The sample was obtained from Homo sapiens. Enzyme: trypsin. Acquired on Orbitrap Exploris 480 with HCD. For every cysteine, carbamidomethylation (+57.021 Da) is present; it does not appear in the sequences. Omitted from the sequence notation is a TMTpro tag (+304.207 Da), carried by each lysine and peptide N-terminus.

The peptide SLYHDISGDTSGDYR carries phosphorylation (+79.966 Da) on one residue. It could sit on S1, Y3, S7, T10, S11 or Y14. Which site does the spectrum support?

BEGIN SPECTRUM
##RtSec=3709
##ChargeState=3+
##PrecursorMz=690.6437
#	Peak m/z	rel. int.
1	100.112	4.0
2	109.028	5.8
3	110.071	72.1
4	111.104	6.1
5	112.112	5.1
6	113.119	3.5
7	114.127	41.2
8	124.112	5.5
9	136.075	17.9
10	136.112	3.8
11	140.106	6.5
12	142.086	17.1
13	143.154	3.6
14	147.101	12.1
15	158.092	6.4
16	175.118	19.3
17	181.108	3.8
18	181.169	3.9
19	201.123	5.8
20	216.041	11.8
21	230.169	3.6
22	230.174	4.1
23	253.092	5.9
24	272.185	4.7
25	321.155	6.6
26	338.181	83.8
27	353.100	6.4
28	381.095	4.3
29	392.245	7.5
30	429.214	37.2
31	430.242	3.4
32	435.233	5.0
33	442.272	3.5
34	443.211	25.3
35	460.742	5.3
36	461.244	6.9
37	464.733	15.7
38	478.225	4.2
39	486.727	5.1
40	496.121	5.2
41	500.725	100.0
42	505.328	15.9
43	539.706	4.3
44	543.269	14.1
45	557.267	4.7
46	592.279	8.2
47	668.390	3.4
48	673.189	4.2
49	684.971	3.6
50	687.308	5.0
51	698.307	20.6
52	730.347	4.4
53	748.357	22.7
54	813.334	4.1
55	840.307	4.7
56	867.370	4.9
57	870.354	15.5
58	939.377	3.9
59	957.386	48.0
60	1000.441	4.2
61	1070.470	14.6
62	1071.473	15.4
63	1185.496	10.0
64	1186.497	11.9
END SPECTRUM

Site: Y3. Peptide: SLY(+79.97)HDISGDTSGDYR. Ion(s) b(1)+ at 392.245 and b(2)+ at 505.328: match for Y3, no match for S1. Localization to Y3 is in line with b(4)++ at 443.211, b(5)++ at 500.725 and y(9)+ at 957.386; localization to S7 is not. Localization to Y3 is in line with b(4)++ at 443.211, b(5)++ at 500.725 and y(9)+ at 957.386; localization to T10 is not.

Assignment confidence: 0.99
Ion assignments: 175.118 y(1)+ | 338.181 y(2)+ | 698.307 y(6)+ | 813.334 y(7)+ | 870.354 y(8)+ | 957.386 y(9)+ | 1070.470 y(10)+ | 1185.496 y(11)+ | 392.245 b(1)+ | 505.328 b(2)+ | 748.357 b(3)+ | 443.211 b(4)++ | 1000.441 b(5)+ | 500.725 b(5)++ | 557.267 b(6)++ | 158.092 y(1)-NH3+ | 321.155 y(2)-NH3+ | 939.377 y(9)-H2O+ | 730.347 b(3)-H2O+ | 684.971 prec-NH3+++ | 201.123 int(IS) | 253.092 int(HD) | 353.100 int(Y(+79.97)H-CO) | 381.095 int(Y(+79.97)H) | 496.121 int(Y(+79.97)HD) | 110.071 imm. H | 136.075 imm. Y | 216.041 imm. Y(ph) | 1071.473 y(10)+ isotope | 1186.497 y(11)+ isotope